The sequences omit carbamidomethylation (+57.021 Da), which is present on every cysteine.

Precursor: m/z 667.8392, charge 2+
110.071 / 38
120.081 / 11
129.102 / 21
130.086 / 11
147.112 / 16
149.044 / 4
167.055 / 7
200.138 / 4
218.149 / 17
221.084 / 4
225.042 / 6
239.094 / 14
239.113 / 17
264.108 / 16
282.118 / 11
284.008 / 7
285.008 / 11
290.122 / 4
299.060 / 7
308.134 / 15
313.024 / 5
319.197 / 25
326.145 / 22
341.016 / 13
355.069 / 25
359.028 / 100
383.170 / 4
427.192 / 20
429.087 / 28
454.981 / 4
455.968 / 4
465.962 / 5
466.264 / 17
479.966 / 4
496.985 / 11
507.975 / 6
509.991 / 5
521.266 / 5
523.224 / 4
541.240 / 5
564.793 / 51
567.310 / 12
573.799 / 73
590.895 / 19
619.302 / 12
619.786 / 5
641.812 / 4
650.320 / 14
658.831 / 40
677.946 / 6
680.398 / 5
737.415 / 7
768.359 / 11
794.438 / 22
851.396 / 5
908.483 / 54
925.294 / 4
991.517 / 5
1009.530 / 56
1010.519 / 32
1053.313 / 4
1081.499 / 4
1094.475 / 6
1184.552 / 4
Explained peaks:
147.112,y1+ +K
218.149,y2+ +A
319.197,y3+ +T
466.264,y4+ +F
567.310,y5+ +T
680.398,y6+ +L
737.415,y7+ +G
794.438,y8+ +G
908.483,y9+ +N
1009.530,y10+ +T
573.799,y11++ +H
326.145,b3+ +STH
427.192,b4+ +T
541.240,b5+ +N
768.359,b8+ +GGL
129.102,y1-H2O+
130.086,y1-NH3+
200.138,y2-H2O+
991.517,y10-H2O+
564.793,y11-H2O++
308.134,b3-H2O+
523.224,b5-H2O+
851.396,b9-H2O+
658.831,p-H2O++
239.113,int(TH)
110.071,H immonium
120.081,F immonium
Peptide call: STHTNGGLTFTAK
Confidence in the match: confident, 99%
Next best: none
Chemical formula: C57H91N17O20
Theoretical neutral mass: 1333.6626 Da
Matched intensity: 58%
Protein: Endonuclease/exonuclease/phosphatase family domain-containing protein 1 (EEPD1, Q7L9B9)
Protein positions: 204-216

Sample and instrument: This sample is of Homo sapiens origin. Fragment ions were generated by HCD.